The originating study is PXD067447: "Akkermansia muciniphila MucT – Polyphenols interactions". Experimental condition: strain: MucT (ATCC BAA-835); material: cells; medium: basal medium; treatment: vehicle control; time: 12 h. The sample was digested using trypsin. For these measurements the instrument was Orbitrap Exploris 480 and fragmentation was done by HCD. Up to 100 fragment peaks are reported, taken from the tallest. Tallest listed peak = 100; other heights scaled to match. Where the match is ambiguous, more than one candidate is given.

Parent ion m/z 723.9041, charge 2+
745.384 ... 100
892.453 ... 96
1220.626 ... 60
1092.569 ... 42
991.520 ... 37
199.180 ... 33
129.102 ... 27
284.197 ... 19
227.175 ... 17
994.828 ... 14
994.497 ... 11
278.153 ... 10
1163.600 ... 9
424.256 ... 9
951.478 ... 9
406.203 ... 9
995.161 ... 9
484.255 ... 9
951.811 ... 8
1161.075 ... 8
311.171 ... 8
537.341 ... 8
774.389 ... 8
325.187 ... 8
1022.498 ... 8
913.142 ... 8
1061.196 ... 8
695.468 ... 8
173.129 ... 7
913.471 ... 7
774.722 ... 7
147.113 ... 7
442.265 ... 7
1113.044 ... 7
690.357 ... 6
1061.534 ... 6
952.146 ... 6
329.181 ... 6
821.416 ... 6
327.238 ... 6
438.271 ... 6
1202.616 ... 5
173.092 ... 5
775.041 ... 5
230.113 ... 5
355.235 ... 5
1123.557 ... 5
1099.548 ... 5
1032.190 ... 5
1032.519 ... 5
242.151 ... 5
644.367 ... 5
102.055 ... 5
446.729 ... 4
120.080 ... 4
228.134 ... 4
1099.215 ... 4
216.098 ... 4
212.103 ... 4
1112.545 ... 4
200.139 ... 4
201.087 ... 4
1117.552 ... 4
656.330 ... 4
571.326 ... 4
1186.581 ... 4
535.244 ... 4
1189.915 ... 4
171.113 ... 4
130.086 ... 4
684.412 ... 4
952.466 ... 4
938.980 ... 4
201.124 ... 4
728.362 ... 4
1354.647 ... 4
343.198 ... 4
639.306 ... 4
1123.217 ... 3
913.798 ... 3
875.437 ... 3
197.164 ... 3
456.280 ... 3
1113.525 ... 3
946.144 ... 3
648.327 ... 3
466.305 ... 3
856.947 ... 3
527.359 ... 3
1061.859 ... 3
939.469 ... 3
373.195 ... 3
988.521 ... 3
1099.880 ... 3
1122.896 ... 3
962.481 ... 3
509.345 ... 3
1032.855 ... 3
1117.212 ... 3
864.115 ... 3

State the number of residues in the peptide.
It has 14 residues.

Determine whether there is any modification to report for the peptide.
No.

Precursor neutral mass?
Using (m/z − 1.00728) × 2, the mass is 1445.794 Da.

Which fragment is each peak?
ion	m/z
y_4	406.20
y_5 +E	535.24
y_6 +I	648.33
y_7 +P	745.38
y_7(2+)	373.20
y_8 +F	892.45
y_8(2+)	446.73
y_9 +V	991.52
y_10 +T	1092.57
y_11 +A	1163.60
y_12 +G	1220.63
b_2 +LL	227.18
b_3 +G	284.20
b_4 +A	355.24
b_5 +T	456.28
y_7-NH3	728.36
y_12-H2O	1202.62
b_5-H2O	438.27
b_6-H2O	537.34
b_7-H2O	684.41
a_2	199.18
a_4	327.24
internal LG	171.11
internal AT	173.09
internal TV-CO	173.13
internal TV	201.12
internal GAT-H2O	212.10
internal GAT	230.11
internal LGA	242.15
internal GATV	329.18
internal LGAT	343.20
imm. E	102.06
imm. F	120.08

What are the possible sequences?
LLGATVFPIESGSR
Assignment confidence: 0.99
Next best: none